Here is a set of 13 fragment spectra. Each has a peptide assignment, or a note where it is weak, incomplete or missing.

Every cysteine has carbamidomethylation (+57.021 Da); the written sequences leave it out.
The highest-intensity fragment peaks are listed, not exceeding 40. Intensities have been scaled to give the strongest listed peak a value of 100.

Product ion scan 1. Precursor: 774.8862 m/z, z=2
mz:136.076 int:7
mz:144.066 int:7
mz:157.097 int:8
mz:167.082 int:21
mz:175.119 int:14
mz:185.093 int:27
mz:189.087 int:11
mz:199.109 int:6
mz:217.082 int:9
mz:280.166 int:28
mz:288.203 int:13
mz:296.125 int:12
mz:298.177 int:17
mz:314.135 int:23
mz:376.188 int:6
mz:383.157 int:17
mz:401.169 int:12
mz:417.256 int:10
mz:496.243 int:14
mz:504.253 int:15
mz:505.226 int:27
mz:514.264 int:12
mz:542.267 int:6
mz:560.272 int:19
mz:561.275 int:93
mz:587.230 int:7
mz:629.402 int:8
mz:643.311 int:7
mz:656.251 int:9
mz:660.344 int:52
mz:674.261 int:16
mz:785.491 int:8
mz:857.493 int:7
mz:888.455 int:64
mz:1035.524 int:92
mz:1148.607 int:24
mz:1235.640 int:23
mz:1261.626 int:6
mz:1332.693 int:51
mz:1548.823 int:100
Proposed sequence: DTPSLFDLVGSQNR, confident, 99%
Monoisotopic mass: 1547.7580 Da | Bonds covered: 9 of 13
Ion assignments: 175.12 is y1 +R | 504.25 is y4 +SQN | 561.28 is y5 +G | 660.34 is y6 +V | 888.46 is y8 +DL | 1035.52 is y9 +F | 1148.61 is y10 +L | 1235.64 is y11 +S | 1332.69 is y12 +P | 217.08 is b2 +DT | 314.14 is b3 +P | 401.17 is b4 +S | 296.13 is b3-H2O | 383.16 is b4-H2O | 496.24 is b5-H2O | 643.31 is b6-H2O | 189.09 is a2 | 157.10 is internal VG | 167.08 is internal PS-H2O | 185.09 is internal PS | 199.11 is internal TP | 280.17 is internal PSL-H2O | 298.18 is internal PSL | 376.19 is internal LFD | 560.27 is internal PSLFD

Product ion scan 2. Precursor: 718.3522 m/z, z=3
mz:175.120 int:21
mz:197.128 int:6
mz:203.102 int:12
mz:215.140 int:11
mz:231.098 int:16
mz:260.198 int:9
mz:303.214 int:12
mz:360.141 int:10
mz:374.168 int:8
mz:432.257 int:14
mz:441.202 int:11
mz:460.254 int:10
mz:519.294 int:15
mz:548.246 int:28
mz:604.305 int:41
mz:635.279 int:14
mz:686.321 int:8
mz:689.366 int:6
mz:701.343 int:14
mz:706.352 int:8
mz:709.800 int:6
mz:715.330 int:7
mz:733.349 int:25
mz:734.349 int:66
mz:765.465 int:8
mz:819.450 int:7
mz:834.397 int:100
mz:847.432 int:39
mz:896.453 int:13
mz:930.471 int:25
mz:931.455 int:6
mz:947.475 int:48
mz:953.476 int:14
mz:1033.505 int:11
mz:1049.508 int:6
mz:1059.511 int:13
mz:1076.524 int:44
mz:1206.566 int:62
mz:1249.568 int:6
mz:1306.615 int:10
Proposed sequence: RFEN(deam)SVITEEITEGDEKR, fairly confident, 95%
Monoisotopic mass: 2152.0284 Da | Bonds covered: 12 of 17
Ion assignments: 175.12 is y1 +R | 303.21 is y2 +K | 432.26 is y3 +E | 604.31 is y5 +GD | 733.35 is y6 +E | 834.40 is y7 +T | 947.48 is y8 +I | 1076.52 is y9 +E | 1306.62 is y11 +TE | 548.25 is b4 | 635.28 is b5 +S | 734.35 is b6 +V | 847.43 is b7 +I | 1206.57 is b10 +TEE | 701.34 is y12-H2O^2+ | 930.47 is b8-H2O | 931.46 is b8-NH3 | 1059.51 is b9-H2O | 706.35 is a6 | 197.13 is internal IT-H2O | 203.10 is internal TE-CO | 215.14 is internal IT | 231.10 is internal TE | 360.14 is internal TEE

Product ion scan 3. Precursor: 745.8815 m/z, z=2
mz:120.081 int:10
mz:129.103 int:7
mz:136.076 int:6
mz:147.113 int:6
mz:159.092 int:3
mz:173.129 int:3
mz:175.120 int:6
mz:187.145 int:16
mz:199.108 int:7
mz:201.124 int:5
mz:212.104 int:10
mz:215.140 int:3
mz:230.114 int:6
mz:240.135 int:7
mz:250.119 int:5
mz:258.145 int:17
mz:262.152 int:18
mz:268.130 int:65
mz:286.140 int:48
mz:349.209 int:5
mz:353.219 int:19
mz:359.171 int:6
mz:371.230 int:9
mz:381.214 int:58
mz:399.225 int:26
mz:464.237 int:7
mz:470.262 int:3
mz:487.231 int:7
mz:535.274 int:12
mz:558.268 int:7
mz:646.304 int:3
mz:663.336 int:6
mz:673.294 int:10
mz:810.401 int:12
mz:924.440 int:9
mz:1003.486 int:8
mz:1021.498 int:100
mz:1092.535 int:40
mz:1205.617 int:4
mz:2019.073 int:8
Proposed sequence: (fo)-LGSIAPNFQADTTK, fairly confident, 90%
Monoisotopic mass: 1489.7413 Da | Bonds covered: 11 of 13
Ion assignments: 147.11 is y1 +K | 349.21 is y3 +TT | 464.24 is y4 +D | 535.27 is y5 +A | 663.34 is y6 +Q | 810.40 is y7 +F | 924.44 is y8 +N | 1021.50 is y9 +P | 1092.54 is y10 +A | 1205.62 is y11 +I | 199.11 is b2 +(fo)-LG | 286.14 is b3 +S | 399.23 is b4 +I | 470.26 is b5 +A | 129.10 is y1-H2O | 646.30 is y6-NH3 | 1003.49 is y9-H2O | 268.13 is b3-H2O | 381.21 is b4-H2O | 258.15 is a3 | 371.23 is a4 | 173.13 is internal SI-CO | 201.12 is internal SI | 212.10 is internal PN | 359.17 is internal PNF | 487.23 is internal PNFQ | 558.27 is internal PNFQA | 673.29 is internal PNFQAD | 120.08 is F immonium

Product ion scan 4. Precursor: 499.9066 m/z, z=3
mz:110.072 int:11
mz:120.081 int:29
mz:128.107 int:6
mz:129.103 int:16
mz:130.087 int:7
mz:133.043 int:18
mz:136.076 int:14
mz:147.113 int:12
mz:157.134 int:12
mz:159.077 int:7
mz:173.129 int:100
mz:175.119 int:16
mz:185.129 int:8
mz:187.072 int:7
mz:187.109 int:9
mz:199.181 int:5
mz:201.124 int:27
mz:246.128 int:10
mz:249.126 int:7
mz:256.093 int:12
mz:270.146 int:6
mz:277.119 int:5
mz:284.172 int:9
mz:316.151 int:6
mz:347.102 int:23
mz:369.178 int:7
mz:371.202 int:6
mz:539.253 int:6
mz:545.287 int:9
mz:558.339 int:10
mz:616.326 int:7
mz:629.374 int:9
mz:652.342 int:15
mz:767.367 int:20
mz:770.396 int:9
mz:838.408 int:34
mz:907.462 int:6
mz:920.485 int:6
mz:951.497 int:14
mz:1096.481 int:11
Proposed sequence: SIDACLADLD(-h2o)GTHK, leaning, 75%; or SIDACLADLDGT(-h2o)HK, doubtful, 15%
These differ only in where the modification sits.
Ion assignments for the first candidate: 147.11 is y1 +K | 284.17 is y2 +H | 539.25 is y5 +D(-h2o)GT | 652.34 is y6 +L | 767.37 is y7 +D | 838.41 is y8 +A | 951.50 is y9 +L | 201.12 is b2 +SI | 316.15 is b3 +D | 129.10 is y1-H2O | 130.09 is y1-NH3 | 369.18 is b4-H2O | 173.13 is a2 | 157.13 is internal LA-CO | 159.08 is internal GT | 185.13 is internal LA | 187.07 is internal DA | 256.09 is internal D(-h2o)GT | 347.10 is internal DAC | 110.07 is H immonium | 133.04 is C(cam) immonium

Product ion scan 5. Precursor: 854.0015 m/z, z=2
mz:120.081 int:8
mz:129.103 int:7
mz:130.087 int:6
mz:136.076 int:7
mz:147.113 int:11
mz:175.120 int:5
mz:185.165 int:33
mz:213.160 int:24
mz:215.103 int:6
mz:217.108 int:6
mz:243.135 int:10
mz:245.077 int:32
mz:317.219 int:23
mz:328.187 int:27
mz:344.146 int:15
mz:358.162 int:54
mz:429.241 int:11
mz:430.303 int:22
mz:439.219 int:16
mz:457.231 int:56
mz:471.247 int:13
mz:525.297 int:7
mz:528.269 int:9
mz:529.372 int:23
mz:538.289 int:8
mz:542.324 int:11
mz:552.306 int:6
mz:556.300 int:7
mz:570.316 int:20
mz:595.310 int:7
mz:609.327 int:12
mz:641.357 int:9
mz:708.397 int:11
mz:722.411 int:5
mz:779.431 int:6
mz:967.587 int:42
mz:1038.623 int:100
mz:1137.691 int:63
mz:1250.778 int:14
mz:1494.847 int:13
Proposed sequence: LVDELVALD(-h2o)IDVLGIK, tentative, 45%; or LVDELVALDID(-h2o)VLGIK, tentative, 45%
These differ only in where the modification sits.
Ion assignments for the first candidate: 147.11 is y1 +K | 317.22 is y3 +GI | 430.30 is y4 +L | 529.37 is y5 +V | 967.59 is y9 | 1038.62 is y10 +A | 1137.69 is y11 +V | 1250.78 is y12 +L | 1494.85 is y14 +DE | 213.16 is b2 +LV | 328.19 is b3 +D | 457.23 is b4 +E | 570.32 is b5 +L | 129.10 is y1-H2O | 130.09 is y1-NH3 | 439.22 is b4-H2O | 552.31 is b5-H2O | 722.41 is b7-H2O | 185.17 is a2 | 542.32 is a5 | 215.10 is internal VD | 243.14 is internal EL | 245.08 is internal DE | 344.15 is internal VDE | 358.16 is internal DEL

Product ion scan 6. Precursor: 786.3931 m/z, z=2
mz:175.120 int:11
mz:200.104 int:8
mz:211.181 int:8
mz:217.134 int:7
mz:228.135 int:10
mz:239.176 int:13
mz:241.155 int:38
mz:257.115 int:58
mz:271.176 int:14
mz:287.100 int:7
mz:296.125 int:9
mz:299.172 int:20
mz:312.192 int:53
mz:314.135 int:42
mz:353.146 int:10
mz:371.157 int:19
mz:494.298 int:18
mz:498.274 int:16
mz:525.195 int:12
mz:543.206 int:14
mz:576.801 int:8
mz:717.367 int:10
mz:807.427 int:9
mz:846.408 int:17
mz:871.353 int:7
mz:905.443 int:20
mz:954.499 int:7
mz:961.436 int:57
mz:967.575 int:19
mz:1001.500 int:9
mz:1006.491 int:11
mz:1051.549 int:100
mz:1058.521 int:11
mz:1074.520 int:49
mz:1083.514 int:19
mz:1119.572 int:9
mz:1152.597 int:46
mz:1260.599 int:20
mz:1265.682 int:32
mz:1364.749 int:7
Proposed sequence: (fo)-IVAWLDENQQATR, fairly confident, 85%
Monoisotopic mass: 1570.7740 Da | Bonds covered: 7 of 12
Ion assignments: 175.12 is y1 +R | 717.37 is y6 | 846.41 is y7 +E | 961.44 is y8 +D | 1074.52 is y9 +L | 1260.60 is y10 +W | 241.16 is b2 +(fo)-IV | 312.19 is b3 +A | 498.27 is b4 +W

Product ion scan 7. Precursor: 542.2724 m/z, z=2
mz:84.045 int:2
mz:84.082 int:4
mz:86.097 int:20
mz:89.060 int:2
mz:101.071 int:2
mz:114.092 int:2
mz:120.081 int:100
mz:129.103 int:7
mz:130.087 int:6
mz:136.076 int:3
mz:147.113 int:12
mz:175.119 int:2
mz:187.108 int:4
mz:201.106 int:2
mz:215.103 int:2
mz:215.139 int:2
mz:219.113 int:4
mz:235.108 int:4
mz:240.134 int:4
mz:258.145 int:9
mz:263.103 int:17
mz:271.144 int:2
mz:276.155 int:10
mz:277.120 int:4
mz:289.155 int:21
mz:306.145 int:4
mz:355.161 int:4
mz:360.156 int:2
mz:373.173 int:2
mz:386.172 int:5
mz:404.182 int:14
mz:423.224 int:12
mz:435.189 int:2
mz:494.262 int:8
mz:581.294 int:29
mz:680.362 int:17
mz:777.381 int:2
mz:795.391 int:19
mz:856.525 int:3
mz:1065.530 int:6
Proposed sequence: (fo)-IFDVSAFEK, leaning, 65%
Ion assignments: 147.11 is y1 +K | 276.16 is y2 +E | 423.22 is y3 +F | 494.26 is y4 +A | 581.29 is y5 +S | 680.36 is y6 +V | 795.39 is y7 +D | 289.16 is b2 +(fo)-IF | 404.18 is b3 +D | 129.10 is y1-H2O | 130.09 is y1-NH3 | 258.15 is y2-H2O | 777.38 is y7-H2O | 271.14 is b2-H2O | 386.17 is b3-H2O | 114.09 is a1 | 187.11 is internal VS | 215.10 is internal DV | 219.11 is internal AF | 235.11 is internal FD-CO | 263.10 is internal FD | 277.12 is internal FE | 306.15 is internal SAF | 373.17 is internal DVSA | 435.19 is internal SAFE | 84.05 is E-H2O immonium | 84.08 is K-NH3 immonium | 86.10 is L/I immonium | 120.08 is F immonium

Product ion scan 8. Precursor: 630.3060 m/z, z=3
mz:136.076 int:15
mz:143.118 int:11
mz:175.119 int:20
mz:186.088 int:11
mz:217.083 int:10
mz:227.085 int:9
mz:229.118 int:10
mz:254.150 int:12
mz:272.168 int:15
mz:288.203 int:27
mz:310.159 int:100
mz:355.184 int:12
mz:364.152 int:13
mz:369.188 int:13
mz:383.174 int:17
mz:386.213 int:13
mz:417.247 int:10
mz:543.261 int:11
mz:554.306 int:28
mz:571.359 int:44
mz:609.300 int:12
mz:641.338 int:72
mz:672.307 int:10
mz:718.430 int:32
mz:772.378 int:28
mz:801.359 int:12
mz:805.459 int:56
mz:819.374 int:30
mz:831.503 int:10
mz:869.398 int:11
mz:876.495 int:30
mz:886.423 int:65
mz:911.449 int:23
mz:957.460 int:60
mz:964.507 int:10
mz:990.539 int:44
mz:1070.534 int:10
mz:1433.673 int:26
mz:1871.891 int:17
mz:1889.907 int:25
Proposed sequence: TK(bio)SEFLANMSHEIR, fairly confident, 85%
Monoisotopic mass: 1887.8971 Da | Bonds covered: 12 of 13
Ion assignments: 175.12 is y1 +R | 288.20 is y2 +I | 417.25 is y3 +E | 554.31 is y4 +H | 641.34 is y5 +S | 772.38 is y6 +M | 886.42 is y7 +N | 957.46 is y8 +A | 1070.53 is y9 +L | 1433.67 is y12 +SEF | 543.26 is b3 +TK(bio)S | 672.31 is b4 +E | 819.37 is b5 +F | 801.36 is b12^2+ | 869.40 is y7-NH3 | 186.09 is internal AN | 217.08 is internal SE | 364.15 is internal SEF

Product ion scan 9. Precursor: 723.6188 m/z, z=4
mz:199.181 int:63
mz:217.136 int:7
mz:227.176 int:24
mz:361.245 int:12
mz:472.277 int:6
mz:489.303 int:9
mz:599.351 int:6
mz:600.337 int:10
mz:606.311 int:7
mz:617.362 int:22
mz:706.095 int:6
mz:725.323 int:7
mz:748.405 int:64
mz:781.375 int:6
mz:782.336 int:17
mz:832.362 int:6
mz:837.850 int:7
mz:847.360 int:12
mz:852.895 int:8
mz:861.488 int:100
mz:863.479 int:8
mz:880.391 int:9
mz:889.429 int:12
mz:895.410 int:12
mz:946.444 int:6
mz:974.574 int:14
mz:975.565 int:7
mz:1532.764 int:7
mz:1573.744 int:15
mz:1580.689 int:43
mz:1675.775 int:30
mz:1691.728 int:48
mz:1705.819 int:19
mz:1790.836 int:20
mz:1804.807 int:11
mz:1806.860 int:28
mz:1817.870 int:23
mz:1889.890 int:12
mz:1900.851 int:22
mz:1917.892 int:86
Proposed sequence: LLYDTLQNILMGYDNQIIMQQTLK + a sodium ion in place of a proton (+21.982 Da) (site open), fairly confident, 90%
Ion assignments: 361.25 is y3 +TLK | 489.30 is y4 +Q | 617.36 is y5 +Q | 748.41 is y6 +M | 861.49 is y7 +I | 974.57 is y8 +I | 1573.74 is y13 | 852.90 is y14^2+ +M | 1817.87 is y15 +L | 227.18 is b2 +LL | 606.31 is b5 +YDT | 1675.78 is b14 | 1917.89 is b16 +NQ | 472.28 is y4-NH3 | 599.35 is y5-H2O | 600.34 is y5-NH3 | 1900.85 is b16-NH3 | 199.18 is a2

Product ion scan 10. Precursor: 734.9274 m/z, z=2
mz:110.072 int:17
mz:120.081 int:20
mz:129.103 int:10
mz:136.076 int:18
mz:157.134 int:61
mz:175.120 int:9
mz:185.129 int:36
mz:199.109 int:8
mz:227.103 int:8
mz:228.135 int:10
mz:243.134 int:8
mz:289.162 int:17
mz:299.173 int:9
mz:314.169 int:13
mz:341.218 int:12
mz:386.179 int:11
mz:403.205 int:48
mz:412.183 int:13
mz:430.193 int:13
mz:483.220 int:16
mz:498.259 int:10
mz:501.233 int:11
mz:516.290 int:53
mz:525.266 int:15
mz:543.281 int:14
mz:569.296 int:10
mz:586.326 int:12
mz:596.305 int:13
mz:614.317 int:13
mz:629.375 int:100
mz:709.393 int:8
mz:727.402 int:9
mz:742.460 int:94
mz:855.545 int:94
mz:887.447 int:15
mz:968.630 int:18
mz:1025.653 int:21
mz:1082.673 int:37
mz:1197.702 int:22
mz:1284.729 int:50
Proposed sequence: unidentified

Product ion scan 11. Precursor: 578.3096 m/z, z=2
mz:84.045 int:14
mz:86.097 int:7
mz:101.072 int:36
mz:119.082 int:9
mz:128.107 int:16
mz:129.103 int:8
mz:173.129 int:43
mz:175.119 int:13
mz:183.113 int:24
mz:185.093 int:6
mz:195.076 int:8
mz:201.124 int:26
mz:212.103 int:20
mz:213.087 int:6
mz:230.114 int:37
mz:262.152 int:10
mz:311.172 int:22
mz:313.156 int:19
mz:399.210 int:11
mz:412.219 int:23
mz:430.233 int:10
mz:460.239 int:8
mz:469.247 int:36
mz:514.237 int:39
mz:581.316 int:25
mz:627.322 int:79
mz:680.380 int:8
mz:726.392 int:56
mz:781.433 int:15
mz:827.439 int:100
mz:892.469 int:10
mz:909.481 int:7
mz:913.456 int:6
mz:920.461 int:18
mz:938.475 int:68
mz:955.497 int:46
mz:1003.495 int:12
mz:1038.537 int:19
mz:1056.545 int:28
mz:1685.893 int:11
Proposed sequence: VTQTVLS(fo)HSR, fairly confident, 90%
Monoisotopic mass: 1154.6044 Da | Bonds covered: 9 of 9
Ion assignments: 175.12 is y1 +R | 262.15 is y2 +S | 399.21 is y3 +H | 514.24 is y4 +S(fo) | 627.32 is y5 +L | 726.39 is y6 +V | 827.44 is y7 +T | 955.50 is y8 +Q | 1056.55 is y9 +T | 201.12 is b2 +VT | 430.23 is b4 +QT | 938.48 is y8-NH3 | 469.25 is y8-H2O^2+ | 1038.54 is y9-H2O | 183.11 is b2-H2O | 311.17 is b3-H2O | 412.22 is b4-H2O | 173.13 is a2 | 212.10 is internal TQ-H2O | 230.11 is internal TQ | 84.05 is Q-NH3 immonium | 86.10 is L/I immonium | 101.07 is Q immonium

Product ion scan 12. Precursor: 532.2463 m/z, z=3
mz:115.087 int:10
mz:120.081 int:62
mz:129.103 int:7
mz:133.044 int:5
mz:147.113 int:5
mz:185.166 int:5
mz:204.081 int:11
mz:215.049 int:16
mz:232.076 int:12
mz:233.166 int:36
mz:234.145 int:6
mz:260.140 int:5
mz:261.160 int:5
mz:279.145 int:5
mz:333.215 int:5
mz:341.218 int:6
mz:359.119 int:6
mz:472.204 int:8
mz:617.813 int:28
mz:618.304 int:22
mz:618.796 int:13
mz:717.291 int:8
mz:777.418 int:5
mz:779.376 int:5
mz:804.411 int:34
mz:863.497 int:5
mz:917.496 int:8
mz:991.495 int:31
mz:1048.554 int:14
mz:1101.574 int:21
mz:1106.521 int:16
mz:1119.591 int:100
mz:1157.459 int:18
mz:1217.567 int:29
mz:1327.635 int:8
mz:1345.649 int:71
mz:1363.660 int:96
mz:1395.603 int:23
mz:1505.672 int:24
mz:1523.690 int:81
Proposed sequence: no peptide assigned

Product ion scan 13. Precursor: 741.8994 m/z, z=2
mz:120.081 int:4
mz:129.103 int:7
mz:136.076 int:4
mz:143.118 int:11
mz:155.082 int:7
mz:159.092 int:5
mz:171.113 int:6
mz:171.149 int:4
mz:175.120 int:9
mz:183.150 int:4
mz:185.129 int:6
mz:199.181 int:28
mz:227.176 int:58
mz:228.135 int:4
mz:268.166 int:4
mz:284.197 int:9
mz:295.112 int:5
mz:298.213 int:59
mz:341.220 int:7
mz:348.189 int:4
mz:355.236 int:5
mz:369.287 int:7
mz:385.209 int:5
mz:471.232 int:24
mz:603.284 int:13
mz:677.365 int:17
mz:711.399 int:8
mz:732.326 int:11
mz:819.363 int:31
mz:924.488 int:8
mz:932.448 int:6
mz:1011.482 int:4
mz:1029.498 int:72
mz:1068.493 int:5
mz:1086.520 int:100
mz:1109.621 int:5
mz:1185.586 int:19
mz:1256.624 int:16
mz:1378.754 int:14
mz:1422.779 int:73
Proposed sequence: LLAVGPLSENT(fo)GQR, fairly confident, 85%
Monoisotopic mass: 1481.7838 Da | Bonds covered: 9 of 13
Ion assignments: 175.12 is y1 +R | 603.28 is y5 | 732.33 is y6 +E | 819.36 is y7 +S | 932.45 is y8 +L | 1029.50 is y9 +P | 1086.52 is y10 +G | 1185.59 is y11 +V | 1256.62 is y12 +A | 227.18 is b2 +LL | 298.21 is b3 +A | 471.23 is y4-H2O | 1011.48 is y9-H2O | 199.18 is a2 | 143.12 is internal AV-CO | 155.08 is internal GP | 171.11 is internal AV | 185.13 is internal LA | 228.14 is internal AVG | 268.17 is internal GPL | 284.20 is internal LAV | 341.22 is internal LAVG

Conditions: Sample organism: Sordaria macrospora. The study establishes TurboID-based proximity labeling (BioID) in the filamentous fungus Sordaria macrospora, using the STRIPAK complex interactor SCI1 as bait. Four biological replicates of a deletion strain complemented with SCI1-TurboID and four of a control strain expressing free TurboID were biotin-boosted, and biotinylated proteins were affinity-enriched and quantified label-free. Mycelium ground in liquid nitrogen, lysed, SDS-denatured; biotinylated proteins enriched on Strep-Tactin Sepharose, short SDS-PAGE, in-gel trypsin digest, C18 StageTips; nanoLC C18 50 cm, Q Exactive HF, HCD, label-free quantification (MaxQuant). The sample was digested using trypsin. MS instrument: Q Exactive HF. Peaks come from MaxQuant's processed lists, in which most multiply charged fragments are given as 1+.